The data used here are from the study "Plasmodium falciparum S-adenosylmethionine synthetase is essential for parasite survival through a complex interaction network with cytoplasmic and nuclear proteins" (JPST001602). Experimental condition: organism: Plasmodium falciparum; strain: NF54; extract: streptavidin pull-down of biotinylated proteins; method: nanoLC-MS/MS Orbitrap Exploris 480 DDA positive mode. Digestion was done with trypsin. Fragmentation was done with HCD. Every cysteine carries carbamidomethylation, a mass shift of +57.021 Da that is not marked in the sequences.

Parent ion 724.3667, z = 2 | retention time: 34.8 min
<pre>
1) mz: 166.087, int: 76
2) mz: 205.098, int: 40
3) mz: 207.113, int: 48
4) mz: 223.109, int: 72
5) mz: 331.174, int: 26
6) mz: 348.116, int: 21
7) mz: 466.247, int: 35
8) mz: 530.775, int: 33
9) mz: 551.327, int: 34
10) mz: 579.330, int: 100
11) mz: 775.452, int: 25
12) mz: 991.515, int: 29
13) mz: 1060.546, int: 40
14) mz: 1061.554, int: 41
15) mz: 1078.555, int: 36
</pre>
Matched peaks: 166.09 is y1, 205.10 is y2-H2O, 223.11 is y2, 466.25 is b4, 530.78 is b10-H2O(2+), 579.33 is b5, 775.45 is b7, 991.52 is b9, 1060.55 is b10-H2O, 1061.55 is b10-H2O+i, 1078.56 is b10
Possible sequences:
* IQSHLPVSESFGF, probability 0.99
Modifications: none
Elemental formula: C67H98N16O20
Precursor error: +3.1 ppm
Bond coverage: 7 of 12
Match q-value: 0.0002
Observed mass: 1446.719 Da